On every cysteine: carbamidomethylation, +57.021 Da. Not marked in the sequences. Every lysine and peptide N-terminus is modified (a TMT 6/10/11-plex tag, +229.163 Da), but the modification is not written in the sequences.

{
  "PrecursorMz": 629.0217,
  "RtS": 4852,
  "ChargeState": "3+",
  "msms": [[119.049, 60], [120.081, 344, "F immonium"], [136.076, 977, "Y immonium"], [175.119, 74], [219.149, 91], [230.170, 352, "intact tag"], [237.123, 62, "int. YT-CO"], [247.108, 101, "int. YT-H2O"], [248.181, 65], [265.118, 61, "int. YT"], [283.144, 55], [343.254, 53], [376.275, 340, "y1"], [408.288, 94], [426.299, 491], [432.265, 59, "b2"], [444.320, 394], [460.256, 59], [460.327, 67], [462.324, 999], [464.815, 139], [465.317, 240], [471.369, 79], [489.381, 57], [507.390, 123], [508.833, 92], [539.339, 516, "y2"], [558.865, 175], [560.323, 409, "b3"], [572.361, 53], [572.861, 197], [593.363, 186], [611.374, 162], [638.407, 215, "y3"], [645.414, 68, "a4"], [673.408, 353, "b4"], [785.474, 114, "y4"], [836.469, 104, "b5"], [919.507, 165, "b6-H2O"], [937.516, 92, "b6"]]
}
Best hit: TTQIYTYFVYK
Estimated probability: 99%
Molecular formula: C86[13C]8H139N15[15N]2O23 | Calculated mass: 1884.0439 Da | Precursor error: -0.3 ppm | Species: Mus musculus | Observed mass: 1884.043 Da

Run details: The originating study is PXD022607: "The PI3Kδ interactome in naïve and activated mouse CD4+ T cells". Species: Mus musculus. Proteolysis: trypsin. The fragmentation method was HCD, and the measurements were made on Q Exactive Plus.